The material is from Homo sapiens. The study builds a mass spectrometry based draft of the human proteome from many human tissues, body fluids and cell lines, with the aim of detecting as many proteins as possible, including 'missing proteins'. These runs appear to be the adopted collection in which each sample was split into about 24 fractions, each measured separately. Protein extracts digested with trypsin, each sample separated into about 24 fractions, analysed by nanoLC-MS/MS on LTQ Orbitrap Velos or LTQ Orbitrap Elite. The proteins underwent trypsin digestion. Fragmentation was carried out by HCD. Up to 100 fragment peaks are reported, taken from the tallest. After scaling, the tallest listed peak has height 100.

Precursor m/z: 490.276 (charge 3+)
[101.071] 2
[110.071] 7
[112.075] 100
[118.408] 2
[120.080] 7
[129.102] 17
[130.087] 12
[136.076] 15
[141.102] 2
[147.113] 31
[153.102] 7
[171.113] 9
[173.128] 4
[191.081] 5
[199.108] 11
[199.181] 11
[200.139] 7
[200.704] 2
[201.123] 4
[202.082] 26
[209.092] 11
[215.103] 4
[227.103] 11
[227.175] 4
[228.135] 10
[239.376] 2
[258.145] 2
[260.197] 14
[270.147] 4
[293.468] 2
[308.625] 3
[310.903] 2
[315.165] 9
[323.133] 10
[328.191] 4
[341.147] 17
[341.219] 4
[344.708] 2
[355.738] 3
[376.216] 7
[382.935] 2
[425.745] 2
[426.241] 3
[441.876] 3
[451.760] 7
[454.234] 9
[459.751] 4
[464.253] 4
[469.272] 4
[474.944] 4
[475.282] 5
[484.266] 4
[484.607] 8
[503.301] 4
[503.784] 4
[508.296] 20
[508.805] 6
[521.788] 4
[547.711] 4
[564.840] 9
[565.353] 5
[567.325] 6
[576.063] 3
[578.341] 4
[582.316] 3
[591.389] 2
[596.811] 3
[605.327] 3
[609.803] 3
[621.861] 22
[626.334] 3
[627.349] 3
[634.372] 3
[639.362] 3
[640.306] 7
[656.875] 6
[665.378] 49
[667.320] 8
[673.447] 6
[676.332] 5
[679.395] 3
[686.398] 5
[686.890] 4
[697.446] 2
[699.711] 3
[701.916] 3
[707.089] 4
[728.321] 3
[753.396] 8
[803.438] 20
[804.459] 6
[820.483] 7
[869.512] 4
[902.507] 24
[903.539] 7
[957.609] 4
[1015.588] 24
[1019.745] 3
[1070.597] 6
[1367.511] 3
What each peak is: 147.113 y1, 260.197 y2, 803.438 y7, 902.507 y8, 451.760 y8 2+, 1015.588 y9, 508.296 y9 2+, 564.840 y10 2+, 621.861 y11 2+, 665.378 y12 2+, 227.103 b2, 341.147 b3, 454.234 b4, 129.102 y1-H2O, 130.087 y1-NH3, 209.092 b2-H2O, 323.133 b3-H2O, 112.075 a1, 199.108 a2, 484.266 parent-H2O 3+, 484.607 parent-NH3 3+, 199.181 int(IL-CO), 200.139 int(NI-CO), 202.082 int(SN), 227.175 int(IL), 228.135 int(NI), 315.165 int(SNI), 341.219 int(NIL)
Call: [+42.0106]-PSNILVNSRGEIK
Probability correct: 99%
Modified residues: acetylation on the N-terminus
Formula: C63H109N19O21
Monoisotopic mass: 1467.8045 Da
Share of listed intensity explained: 62%
Order not fixed by the main ion series: N7-E11